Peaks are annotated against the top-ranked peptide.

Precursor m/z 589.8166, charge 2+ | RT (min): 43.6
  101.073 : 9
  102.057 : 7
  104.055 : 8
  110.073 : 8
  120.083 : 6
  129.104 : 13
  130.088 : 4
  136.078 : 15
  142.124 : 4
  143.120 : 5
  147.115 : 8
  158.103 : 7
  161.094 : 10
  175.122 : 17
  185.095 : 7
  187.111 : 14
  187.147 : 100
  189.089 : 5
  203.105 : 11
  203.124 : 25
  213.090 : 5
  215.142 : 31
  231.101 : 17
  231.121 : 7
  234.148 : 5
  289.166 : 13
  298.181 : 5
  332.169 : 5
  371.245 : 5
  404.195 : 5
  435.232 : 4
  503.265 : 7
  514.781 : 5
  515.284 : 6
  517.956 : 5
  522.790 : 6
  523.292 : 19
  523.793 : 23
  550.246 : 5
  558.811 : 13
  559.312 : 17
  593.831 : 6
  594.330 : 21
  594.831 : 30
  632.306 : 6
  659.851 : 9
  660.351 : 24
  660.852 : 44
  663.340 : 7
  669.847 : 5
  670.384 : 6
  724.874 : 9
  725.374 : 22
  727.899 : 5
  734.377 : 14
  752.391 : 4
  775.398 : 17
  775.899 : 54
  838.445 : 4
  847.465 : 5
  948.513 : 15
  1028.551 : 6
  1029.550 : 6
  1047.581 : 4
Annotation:
ion	m/z
a(2)+	203.124
y(9)+	948.513
y(7)+	734.377
y(1)-H2O+	129.104
M immonium	104.055
y(1)+	147.115
y(6)+	663.340
b(2)+	231.121
b(3)+	332.169
y(8)+	847.465
y(10)+	1047.581
y(1)-NH3+	130.088
Top candidate: MVTLAIDSSNK
Assignment confidence: 90%
Theoretical neutral mass: 1177.6013 Da; Bonds covered: 6 of 10; Source protein: tRNA (Adenosine(37)-N6)-threonylcarbamoyltransferase complex dimerization subunit type 1 TsaB (tsaB, A0A1D2L2W7); Residues: 1-11; Observed mass: 1177.619 Da; Residues the ladder does not order: I6-N10

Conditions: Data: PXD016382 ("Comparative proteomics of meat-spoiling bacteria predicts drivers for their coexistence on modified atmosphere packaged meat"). Protease: trypsin. The measurements used Q Exactive HF-X as the mass spectrometer and HCD for fragmentation.